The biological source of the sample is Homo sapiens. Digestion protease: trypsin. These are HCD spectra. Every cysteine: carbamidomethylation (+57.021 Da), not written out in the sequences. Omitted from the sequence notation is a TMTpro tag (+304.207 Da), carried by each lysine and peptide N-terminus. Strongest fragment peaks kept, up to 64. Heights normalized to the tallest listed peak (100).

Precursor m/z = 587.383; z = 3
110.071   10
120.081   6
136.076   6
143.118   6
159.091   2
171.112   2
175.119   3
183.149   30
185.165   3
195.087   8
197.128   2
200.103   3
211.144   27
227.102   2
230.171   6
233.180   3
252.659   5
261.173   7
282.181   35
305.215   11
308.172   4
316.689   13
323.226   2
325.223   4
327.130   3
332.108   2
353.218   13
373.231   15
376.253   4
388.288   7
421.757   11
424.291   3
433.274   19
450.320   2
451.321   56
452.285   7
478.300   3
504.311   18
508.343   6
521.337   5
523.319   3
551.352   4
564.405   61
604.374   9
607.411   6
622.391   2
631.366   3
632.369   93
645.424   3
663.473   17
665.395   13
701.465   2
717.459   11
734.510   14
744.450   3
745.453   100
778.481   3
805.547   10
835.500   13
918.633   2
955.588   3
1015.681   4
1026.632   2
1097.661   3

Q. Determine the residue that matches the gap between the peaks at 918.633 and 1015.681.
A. Taking the difference yields 97.048, in agreement with proline (P), residue mass 97.053.

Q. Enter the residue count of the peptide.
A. 11 amino acid residues.

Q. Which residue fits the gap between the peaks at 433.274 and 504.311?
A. The observed gap, 71.037, agrees with the residue mass of alanine (A), 71.037.

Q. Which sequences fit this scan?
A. {"QAQIPLAAVIK": "very likely, 90%"}

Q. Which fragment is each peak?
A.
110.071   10 [?]
120.081   6 [?]
136.076   6 [?]
143.118   6 [internal AV-CO]
159.091   2 [?]
171.112   2 [internal AV]
175.119   3 [?]
183.149   30 [internal IP-CO]
185.165   3 [?]
195.087   8 [?]
197.128   2 [?]
200.103   3 [internal AQ]
211.144   27 [internal IP]
227.102   2 [?]
230.171   6 [?]
233.180   3 [?]
252.659   5 [?]
261.173   7 [?]
282.181   35 [internal PLA]
305.215   11 [tag ion]
308.172   4 [?]
316.689   13 [?]
323.226   2 [?]
325.223   4 [?]
327.130   3 [?]
332.108   2 [?]
353.218   13 [internal PLAA]
373.231   15 [?]
376.253   4 [?]
388.288   7 [?]
421.757   11 [?]
424.291   3 [?]
433.274   19 [b1]
450.320   2 [?]
451.321   56 [y1]
452.285   7 [internal QIPL]
478.300   3 [?]
504.311   18 [b2]
508.343   6 [y7^2+]
521.337   5 [?]
523.319   3 [?]
551.352   4 [?]
564.405   61 [y2]
604.374   9 [a3]
607.411   6 [?]
622.391   2 [?]
631.366   3 [?]
632.369   93 [b3]
645.424   3 [?]
663.473   17 [y3]
665.395   13 [?]
701.465   2 [?]
717.459   11 [a4]
734.510   14 [y4]
744.450   3 [?]
745.453   100 [b4]
778.481   3 [?]
805.547   10 [y5]
835.500   13 [?]
918.633   2 [y6]
955.588   3 [b6]
1015.681   4 [y7]
1026.632   2 [b7]
1097.661   3 [b8]

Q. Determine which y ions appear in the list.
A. y1, y2, y3, y4, y5, y6 and y7.

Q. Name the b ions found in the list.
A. b1, b2, b3, b4, b6, b7 and b8.

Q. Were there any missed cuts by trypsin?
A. Missed sites: 0.

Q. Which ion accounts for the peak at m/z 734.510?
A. At m/z 734.510: y4, corresponding to the last 4 residues (AVIK), charge 1+.